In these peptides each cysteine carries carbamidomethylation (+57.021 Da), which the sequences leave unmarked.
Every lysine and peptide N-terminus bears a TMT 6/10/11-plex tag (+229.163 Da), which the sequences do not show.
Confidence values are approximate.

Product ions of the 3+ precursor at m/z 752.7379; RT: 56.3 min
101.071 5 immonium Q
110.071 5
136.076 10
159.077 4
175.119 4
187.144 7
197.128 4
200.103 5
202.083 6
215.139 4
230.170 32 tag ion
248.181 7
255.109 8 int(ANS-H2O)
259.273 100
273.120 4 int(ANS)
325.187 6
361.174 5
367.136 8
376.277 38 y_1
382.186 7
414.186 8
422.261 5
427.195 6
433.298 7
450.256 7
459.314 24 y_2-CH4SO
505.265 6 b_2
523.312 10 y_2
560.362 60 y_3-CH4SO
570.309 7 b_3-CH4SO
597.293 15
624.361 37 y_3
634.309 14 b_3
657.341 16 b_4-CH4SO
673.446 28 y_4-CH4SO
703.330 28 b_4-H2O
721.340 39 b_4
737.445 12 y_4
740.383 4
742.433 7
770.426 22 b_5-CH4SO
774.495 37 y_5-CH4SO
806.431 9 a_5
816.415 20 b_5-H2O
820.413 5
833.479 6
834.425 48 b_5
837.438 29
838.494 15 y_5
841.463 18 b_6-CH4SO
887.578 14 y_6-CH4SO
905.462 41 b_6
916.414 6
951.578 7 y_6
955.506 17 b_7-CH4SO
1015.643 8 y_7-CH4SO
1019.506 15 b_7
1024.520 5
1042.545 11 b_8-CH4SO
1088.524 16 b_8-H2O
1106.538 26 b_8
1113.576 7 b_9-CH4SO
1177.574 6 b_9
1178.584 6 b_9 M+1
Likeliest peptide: M[+15.9949]QESLANSAQLTITM[+15.9949]K
Chance of being right: 99%
Alternatives: none found
PTMs: oxidation on M1 and oxidation on M15
Formula: C89[13C]8H168N22[15N]2O32S2
Monoisotopic mass: 2255.1907 Da
Mass error: +0.5 ppm
Intensity explained: 71%
Protein: Dihydrolipoyllysine-residue acetyltransferase component of acetoin cleaving system (acoC, O31550)
Residues: 187-202
Residues whose order the peaks leave open: M1-Q2
Apparently also in the isolation window: GYM[+15.9949]M[+15.9949]TAYENVPLWHER, charge 3, m/z 753.36; its peaks: y_1 175.12, b_2 450.26, b_3 597.29, y_5 740.38, y_6 837.44, b_6 916.41

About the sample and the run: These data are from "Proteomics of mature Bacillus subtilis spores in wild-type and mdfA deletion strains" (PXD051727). This sample is of Bacillus subtilis PY79 origin. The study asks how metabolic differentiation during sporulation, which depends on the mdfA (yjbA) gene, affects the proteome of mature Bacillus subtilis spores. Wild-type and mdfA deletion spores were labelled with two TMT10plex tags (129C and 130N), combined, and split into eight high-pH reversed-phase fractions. Experimental condition: strain: PY79; material: mature spores; extract: high pH reversed-phase peptide fraction; fraction: 4. Protein digestion was performed with trypsin. The peptides were measured on Orbitrap Fusion.